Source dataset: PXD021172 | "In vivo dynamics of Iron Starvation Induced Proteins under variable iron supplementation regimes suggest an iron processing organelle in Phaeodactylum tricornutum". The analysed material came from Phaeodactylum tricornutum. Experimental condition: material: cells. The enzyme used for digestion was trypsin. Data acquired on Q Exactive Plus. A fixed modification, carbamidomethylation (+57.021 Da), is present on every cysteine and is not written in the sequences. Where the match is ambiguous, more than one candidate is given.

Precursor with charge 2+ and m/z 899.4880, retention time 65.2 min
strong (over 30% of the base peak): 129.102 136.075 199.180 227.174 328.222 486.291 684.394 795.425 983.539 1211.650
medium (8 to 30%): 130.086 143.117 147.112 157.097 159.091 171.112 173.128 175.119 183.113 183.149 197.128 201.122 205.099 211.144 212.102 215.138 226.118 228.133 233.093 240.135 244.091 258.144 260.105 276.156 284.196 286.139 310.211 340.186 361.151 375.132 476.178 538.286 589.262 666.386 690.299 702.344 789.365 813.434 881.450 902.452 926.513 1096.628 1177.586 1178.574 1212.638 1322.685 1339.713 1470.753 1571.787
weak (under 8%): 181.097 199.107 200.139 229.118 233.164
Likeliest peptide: ILTMQDLGIEPTPIEK
Posterior probability: 99%
Mods: none; Calculated mass: 1796.9594 Da; Error: +1.1 ppm; Share of listed intensity explained: 80%; From protein: NAD-dependent epimerase/dehydratase domain-containing protein (PHATRDRAFT_17671, B7FQ48); Position in protein: 360-375; Measured neutral mass: 1796.961 Da
Marked peaks: y1-H2O at 129.10; y1-NH3 at 130.09; internal LG-CO at 143.12; y1 at 147.11; internal LG at 171.11; internal PT-H2O at 181.10; internal PI-CO at 183.15; internal LT-H2O at 197.13; internal PT at 199.11; a2 at 199.18; internal DL-CO at 201.12; internal TM-CO at 205.10; internal PI at 211.14; internal LT at 215.14; b2 at 227.17; internal DL at 229.12; internal TM at 233.09; internal QD at 244.09; y2-H2O at 258.14; internal MQ at 260.11; y2 at 276.16; internal LGI at 284.20; internal DLG at 286.14; b3-H2O at 310.21; b3 at 328.22; internal IEP at 340.19; internal TMQ at 361.15; internal MQD at 375.13; internal TMQD at 476.18; y4 at 486.29; internal PTPIE at 538.29; y6-H2O at 666.39; y6 at 684.39; b6 at 702.34; y7-H2O at 795.43; y7 at 813.43; y8 at 926.51; y9 at 983.54; y10 at 1096.63; b11 at 1211.65; y12-NH3 at 1322.69; y12 at 1339.71; y13 at 1470.75; y14 at 1571.79